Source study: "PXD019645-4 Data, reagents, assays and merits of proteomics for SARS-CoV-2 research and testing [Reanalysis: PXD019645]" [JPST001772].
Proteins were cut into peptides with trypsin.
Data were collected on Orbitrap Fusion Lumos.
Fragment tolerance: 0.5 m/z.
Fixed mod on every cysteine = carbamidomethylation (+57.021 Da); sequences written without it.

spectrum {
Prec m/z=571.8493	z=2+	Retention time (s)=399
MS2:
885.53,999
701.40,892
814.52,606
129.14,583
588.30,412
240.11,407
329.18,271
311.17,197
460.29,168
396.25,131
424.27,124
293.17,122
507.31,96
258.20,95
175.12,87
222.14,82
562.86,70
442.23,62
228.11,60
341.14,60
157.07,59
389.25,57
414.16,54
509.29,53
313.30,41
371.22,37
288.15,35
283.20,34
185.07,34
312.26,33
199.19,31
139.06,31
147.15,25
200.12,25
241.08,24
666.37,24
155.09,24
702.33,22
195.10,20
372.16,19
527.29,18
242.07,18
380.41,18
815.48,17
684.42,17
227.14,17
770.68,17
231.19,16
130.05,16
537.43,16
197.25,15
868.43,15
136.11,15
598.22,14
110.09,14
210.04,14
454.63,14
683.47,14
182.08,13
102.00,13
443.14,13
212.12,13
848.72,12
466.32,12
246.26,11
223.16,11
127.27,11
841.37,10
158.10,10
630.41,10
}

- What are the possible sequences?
  EKAILQATLR (confident, 99%)

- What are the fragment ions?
  885.53 y8, 701.40 y6, 814.52 y7, 588.30 y5, 240.11 b2-H2O, 329.18 b3, 311.17 b3-H2O, 460.29 y4, 424.27 b4-H2O, 507.31 y9++, 258.20 b2, 175.12 y1, 562.86 prec-H2O++, 157.07 y1-H2O, 389.25 y3, 371.22 y3-H2O, 288.15 y2, 666.37 b6-NH3, 702.33 y6 M+1, 815.48 y7 M+1

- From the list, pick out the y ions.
  y1, y2, y3, y4, y5, y6, y7, y8 and y9.

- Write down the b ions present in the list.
  b2 and b3.

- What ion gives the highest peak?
  Peak at m/z 885.53, assigned y8: the last 8 residues (AILQATLR), charge 1+.

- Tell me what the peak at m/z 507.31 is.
  At m/z 507.31 the ion is y9++, which denotes the last 9 residues (KAILQATLR), charge 2+.